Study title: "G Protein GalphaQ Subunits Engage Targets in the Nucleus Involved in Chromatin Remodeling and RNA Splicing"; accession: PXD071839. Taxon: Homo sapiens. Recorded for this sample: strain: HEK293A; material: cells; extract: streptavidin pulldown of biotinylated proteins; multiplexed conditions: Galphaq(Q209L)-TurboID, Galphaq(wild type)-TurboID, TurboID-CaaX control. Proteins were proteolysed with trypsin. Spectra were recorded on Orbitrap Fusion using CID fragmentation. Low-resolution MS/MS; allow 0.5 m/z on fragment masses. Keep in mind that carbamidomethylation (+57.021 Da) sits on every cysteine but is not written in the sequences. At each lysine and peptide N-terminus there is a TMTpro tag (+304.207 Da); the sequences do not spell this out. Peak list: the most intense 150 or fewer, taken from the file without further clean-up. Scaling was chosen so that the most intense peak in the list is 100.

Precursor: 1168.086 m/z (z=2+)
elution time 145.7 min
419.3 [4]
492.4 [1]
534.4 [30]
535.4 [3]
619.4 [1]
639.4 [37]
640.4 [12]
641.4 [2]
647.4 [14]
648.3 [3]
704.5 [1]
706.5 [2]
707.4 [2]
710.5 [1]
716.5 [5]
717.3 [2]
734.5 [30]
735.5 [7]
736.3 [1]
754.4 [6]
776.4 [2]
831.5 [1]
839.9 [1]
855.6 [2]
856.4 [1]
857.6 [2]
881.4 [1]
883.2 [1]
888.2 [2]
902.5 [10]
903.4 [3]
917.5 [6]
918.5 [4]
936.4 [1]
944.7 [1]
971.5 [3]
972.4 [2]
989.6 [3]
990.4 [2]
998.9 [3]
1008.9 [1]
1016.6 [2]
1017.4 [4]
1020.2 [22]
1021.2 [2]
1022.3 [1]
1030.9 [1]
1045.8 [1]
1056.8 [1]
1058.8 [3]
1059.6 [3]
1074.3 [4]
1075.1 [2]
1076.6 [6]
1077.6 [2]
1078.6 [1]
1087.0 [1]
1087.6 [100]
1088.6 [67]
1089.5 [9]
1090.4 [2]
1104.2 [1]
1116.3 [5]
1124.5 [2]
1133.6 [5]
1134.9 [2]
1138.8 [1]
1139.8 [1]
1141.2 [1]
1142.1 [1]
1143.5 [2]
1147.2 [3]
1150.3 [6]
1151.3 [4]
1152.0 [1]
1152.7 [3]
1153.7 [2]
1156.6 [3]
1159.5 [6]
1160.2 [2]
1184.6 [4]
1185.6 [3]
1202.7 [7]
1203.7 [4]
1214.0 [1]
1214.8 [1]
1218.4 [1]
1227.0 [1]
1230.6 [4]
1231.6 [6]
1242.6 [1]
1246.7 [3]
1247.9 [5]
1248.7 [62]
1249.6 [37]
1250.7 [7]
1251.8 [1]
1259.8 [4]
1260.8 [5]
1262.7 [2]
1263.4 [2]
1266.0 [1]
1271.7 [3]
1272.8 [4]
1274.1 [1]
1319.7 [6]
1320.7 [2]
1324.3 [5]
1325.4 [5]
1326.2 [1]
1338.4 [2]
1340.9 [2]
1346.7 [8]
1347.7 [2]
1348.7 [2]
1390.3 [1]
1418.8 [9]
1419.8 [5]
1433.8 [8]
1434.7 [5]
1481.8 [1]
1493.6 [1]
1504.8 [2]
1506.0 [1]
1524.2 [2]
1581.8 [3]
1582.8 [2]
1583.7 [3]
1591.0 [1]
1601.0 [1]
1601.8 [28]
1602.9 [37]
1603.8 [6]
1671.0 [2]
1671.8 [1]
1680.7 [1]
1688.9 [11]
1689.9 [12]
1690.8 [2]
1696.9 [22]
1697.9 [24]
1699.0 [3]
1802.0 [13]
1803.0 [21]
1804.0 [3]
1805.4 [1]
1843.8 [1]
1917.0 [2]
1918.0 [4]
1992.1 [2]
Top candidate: NDLSPASSGN[+0.9840]AVYDFFIGR
P(correct): 0.99
Modifications: deamidation on N10
Elemental formula: C98[13C]7H156N24[15N]2O34
Monoisotopic mass: 2334.1453 Da
Intensity explained: 69%
Backbone bonds with an ion: 13 of 18
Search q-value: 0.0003
From protein: Delta(14)-sterol reductase LBR (LBR, Q14739)
Residues: 354-372
Species: Homo sapiens
Observed mass: 2334.157 Da
Residues the ladder does not order: P5-A6, F15-R19
Peak identities: b1 (419.3), b2 (534.4), b2 iso1 (535.4), y5 (639.4), y5 iso1 (640.4), b3 (647.4), b3 iso1 (648.3), b4-H2O (716.5), b4-H2O iso1 (717.3), b4 (734.5), b4 iso1 (735.5), y6 (754.4), b6 (902.5), b6 iso1 (903.4), y7 (917.5), y7 iso1 (918.5), b7-H2O (971.5), b7-H2O iso1 (972.4), b7 (989.6), b7 iso1 (990.4), y8 (1016.6), b8-NH3 (1059.6), b8 (1076.6), b8 iso1 (1077.6), y9 (1087.6), y9 iso1 (1088.6), b9 (1133.6), y10-H2O (1184.6), y10 (1202.7), y10 iso1 (1203.7), b10-H2O (1230.6), b10-NH3 (1231.6), b10 (1248.7), b10 iso1 (1249.6), y11 (1259.8), b11 (1319.7), b11 iso1 (1320.7), y12 (1346.7), y12 iso1 (1347.7), b12 (1418.8), b12 iso1 (1419.8), y13 (1433.8), y13 iso1 (1434.7), b13 (1581.8), b13 iso1 (1582.8), y15 (1601.8), y16 (1688.9), y16 iso1 (1689.9), b14 (1696.9), b14 iso1 (1697.9), y17 (1802.0), y18 (1917.0)